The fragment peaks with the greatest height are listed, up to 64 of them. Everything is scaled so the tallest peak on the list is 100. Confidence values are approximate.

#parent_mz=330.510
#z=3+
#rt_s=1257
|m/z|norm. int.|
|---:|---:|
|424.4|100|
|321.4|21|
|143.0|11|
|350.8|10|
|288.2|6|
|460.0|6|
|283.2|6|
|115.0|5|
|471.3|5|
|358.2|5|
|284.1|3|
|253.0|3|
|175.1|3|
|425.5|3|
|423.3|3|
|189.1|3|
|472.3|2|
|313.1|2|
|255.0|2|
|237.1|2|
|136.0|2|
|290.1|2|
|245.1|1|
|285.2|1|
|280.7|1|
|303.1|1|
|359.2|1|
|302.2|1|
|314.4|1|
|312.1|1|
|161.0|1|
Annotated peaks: 175.1 y1; 350.8 y6++; 424.4 y7++; 460.0 y8++; 143.0 b2; 115.0 a2
Peptide: AAFGENPKR
Confidence: 0.95
Modified residues: none
Calculated monoisotopic mass: 988.5090 Da
Explained intensity: 63%
Bond coverage: 4 of 8
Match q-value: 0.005
From protein: Imidazolonepropionase-like amidohydrolase (HNR31_002937, A0A7V9Z8T0)
Position in protein: 152-160
Species: Thermaerobacillus caldiproteolyticus
Stretches of unproven order: G4-K8

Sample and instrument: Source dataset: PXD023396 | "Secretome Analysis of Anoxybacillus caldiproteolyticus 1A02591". Sample organism: Thermaerobacillus caldiproteolyticus. Experimental condition: strain: 1A02591; material: culture supernatant (secretome); medium: casein medium (0.3% casein, 0.2% yeast extract, artificial seawater, pH 7.5); time: 12 h growth at 55°C; extract: TCA/acetone precipitated proteins, trypsin digest; genome: JAEILW000000000. Digested with trypsin. The instrument in this experiment was LTQ Orbitrap Elite; ions were fragmented by CID. Low-resolution MS/MS; allow 0.5 m/z on fragment masses.